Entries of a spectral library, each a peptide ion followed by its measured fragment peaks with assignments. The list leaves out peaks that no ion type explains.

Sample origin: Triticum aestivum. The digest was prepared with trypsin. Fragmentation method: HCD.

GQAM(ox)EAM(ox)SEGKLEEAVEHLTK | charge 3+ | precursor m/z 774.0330
110.071(725) Imm-H
129.103(999) y1-H2O
130.087(165) y1-NH3
147.113(371) y1
158.094(133) a2
169.061(346) b2-NH3
186.088(890) b2
248.160(268) y2
257.128(295) b3
348.125(134) internal AM(ox)E
361.248(107) y3
498.306(209) y4
627.350(204) y5
726.420(99) y6
785.416(130) y14²⁺
797.463(147) y7
858.938(178) y15²⁺
894.450(146) y16²⁺
894.950(175) y16²⁺ M+1
926.493(218) y8
950.463(160) y17-NH3²⁺
958.970(126) y17²⁺
959.477(178) y17²⁺ M+1
1000.491(164) y18-CH4SO²⁺
1032.501(98) y18²⁺
1055.533(244) y9
1067.999(119) y19²⁺
1168.621(224) y10
1353.736(114) y12
Confidence in the match: 99%